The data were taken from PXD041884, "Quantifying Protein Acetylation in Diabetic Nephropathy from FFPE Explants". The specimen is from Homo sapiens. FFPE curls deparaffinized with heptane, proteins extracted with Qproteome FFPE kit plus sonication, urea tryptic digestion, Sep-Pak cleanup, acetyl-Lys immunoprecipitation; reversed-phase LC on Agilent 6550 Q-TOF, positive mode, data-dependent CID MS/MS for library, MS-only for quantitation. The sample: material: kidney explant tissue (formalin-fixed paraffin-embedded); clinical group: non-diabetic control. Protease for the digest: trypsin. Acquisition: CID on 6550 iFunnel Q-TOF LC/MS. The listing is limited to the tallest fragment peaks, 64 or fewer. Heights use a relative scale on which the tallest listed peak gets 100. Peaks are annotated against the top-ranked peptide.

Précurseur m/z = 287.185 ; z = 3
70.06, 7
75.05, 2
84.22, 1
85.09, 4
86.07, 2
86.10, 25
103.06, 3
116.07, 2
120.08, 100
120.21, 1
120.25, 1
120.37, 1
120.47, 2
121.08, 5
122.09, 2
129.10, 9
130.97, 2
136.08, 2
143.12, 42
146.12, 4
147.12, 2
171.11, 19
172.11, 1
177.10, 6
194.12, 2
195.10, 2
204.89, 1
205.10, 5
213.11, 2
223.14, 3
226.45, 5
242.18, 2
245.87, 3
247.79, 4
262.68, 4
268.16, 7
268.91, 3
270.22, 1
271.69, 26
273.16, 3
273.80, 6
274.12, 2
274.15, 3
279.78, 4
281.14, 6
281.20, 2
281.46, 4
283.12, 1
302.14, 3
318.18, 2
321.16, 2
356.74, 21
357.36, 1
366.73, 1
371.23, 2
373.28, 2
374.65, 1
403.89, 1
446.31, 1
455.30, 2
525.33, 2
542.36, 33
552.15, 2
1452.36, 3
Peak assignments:
542.36 → y(5)
271.69 → y(5)(2+)
356.74 → y(7)(2+)
205.10 → b(2)
318.18 → b(3)
129.10 → y(1)-18
525.33 → y(5)-17
177.10 → a(2)
143.12 → internal-GI-28
171.11 → internal-GI
242.18 → internal-LK
268.16 → internal-GIP
70.06 → imm P
86.10 → imm L/I
120.08 → imm F
Peptide: FGIPGLKK
Reliability: 70%
Other candidates: something unlisted, 30%
Precursor neutral mass: 858.533 Da